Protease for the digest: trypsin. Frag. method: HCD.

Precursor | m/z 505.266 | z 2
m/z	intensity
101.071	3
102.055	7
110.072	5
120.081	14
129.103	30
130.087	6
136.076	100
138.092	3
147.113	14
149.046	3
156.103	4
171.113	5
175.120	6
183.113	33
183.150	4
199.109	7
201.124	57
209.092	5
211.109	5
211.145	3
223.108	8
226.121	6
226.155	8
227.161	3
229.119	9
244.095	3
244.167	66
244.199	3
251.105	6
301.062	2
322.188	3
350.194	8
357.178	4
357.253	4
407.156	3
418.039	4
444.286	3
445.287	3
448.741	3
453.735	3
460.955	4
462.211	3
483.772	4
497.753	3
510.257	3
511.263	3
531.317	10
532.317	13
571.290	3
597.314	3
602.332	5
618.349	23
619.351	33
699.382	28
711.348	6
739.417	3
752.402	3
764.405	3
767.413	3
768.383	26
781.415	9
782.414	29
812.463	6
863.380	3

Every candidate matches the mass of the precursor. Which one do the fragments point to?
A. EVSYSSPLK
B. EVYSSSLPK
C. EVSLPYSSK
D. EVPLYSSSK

B
The counts of b and y ions that match are 6 for A, 8 for B, 3 for C and 3 for D.

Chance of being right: 99%
Fragment assignments: {"136.076": "immonium Y", "244.167": "y2", "201.124": "a2", "129.103": "y1-H2O", "618.349": "y6", "147.113": "y1", "531.317": "y5", "229.119": "b2", "781.415": "y7", "223.108": "internal YS-CO", "226.155": "y2-H2O", "102.055": "a1", "130.087": "y1-NH3", "251.105": "internal YS", "211.109": "b2-H2O", "183.150": "internal LP-CO", "357.253": "y3", "444.286": "y4", "211.145": "internal LP"}